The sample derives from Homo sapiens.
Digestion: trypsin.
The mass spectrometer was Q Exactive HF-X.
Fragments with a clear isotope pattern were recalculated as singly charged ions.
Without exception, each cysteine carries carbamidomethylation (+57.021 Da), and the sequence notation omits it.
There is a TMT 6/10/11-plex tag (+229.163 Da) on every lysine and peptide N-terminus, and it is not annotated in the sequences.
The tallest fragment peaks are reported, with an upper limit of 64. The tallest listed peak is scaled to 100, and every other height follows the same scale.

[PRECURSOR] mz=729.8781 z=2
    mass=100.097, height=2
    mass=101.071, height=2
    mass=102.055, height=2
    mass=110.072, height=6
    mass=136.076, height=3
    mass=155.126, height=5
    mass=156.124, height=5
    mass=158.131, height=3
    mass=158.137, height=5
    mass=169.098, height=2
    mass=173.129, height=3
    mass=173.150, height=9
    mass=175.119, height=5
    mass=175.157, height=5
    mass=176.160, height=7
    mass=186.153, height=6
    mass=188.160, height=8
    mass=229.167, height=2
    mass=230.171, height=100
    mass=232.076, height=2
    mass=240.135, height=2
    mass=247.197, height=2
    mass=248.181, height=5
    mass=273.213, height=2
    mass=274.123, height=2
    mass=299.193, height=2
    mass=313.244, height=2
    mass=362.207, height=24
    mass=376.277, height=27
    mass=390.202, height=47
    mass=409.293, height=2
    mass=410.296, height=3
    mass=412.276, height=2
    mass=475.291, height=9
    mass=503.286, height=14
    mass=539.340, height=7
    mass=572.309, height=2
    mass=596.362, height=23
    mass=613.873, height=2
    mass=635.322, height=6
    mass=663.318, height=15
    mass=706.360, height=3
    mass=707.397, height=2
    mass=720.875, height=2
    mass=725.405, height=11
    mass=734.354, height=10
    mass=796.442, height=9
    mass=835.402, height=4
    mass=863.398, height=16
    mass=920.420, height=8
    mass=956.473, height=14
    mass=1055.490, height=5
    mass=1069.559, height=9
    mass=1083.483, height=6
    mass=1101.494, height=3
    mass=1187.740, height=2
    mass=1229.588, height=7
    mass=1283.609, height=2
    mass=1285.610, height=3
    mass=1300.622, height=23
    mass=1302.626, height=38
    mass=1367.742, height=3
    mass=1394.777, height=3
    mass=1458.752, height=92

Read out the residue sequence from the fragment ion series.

Precursor record: m/z 729.8781 | charge 2+ | neutral mass 1457.742 Da.

Reading from the C-terminal end, the y series starts at water plus a proton (19.018):
y1 376.277: +357.259 = K(+229.16)
y2 539.340: +163.063 = Y
y3 596.362: +57.022 = G
y4 725.405: +129.043 = E
y5 796.442: +71.037 = A
y6 956.473: +160.031 = C(+57.02)
y7 1069.559: +113.086 = L/I
Step from the last y ion to MH+: 389.19 = C(+57.02) with the terminal +229.16

b ladder (N-terminus first), start = proton (1.007):
b1 390.202: +389.195 = C(+57.02) with the terminal +229.16
b2 503.286: +113.084 = L/I
b3 663.318: +160.032 = C(+57.02)
b4 734.354: +71.036 = A
b5 863.398: +129.044 = E
b6 920.420: +57.022 = G
b7 1083.483: +163.063 = Y
Difference between MH+ less water and the last b ion: 357.26 = K(+229.16)

We match the spectrum to CICAEGYK, calculated mass 1457.741 Da. Note that the steps do not separate L from I.

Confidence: 99%
Peaks accounted for:
- E immonium, 102.055
- Y immonium, 136.076
- tag ion, 230.171
- a1, 362.207
- y1, 376.277
- b1, 390.202
- a2, 475.291
- b2, 503.286
- y2, 539.340
- y3, 596.362
- a3, 635.322
- b3, 663.318
- a4, 706.360
- y4-18, 707.397
- prec-18(2+), 720.875
- y4, 725.405
- b4, 734.354
- y5, 796.442
- a5, 835.402
- b5, 863.398
- b6, 920.420
- y6, 956.473
- a7, 1055.490
- y7, 1069.559
- b7, 1083.483
- prec, 1458.752